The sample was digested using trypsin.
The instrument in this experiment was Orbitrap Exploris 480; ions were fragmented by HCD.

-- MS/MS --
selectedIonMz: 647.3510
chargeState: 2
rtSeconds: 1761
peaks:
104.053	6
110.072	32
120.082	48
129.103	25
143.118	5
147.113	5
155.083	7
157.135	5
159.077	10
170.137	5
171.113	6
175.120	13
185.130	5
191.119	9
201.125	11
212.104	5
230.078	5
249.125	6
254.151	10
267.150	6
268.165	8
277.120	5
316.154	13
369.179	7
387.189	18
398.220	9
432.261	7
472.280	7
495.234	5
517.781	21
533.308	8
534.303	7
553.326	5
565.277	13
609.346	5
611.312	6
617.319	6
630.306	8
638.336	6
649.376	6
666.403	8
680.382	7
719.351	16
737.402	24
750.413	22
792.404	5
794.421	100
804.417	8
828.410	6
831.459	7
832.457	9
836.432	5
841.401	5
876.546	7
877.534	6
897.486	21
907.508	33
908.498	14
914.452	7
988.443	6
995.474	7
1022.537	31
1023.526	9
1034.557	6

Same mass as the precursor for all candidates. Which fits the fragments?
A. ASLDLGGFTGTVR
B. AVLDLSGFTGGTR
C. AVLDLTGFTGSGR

Candidate A.

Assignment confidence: 99%
Matched peaks: immonium F (120.08) | internal LG-CO (143.12) | b2 (159.08) | internal LG (171.11) | y1 (175.12) | internal SL (201.13) | internal FT (249.13) | b3-H2O (254.15) | internal SLD (316.15) | b4-H2O (369.18) | b4 (387.19) | y4 (432.26) | y5 (533.31) | precursor-H2O²⁺ (638.34) | y6 (680.38) | y7 (737.40) | y8 (794.42) | y9 (907.51) | y10 (1022.54)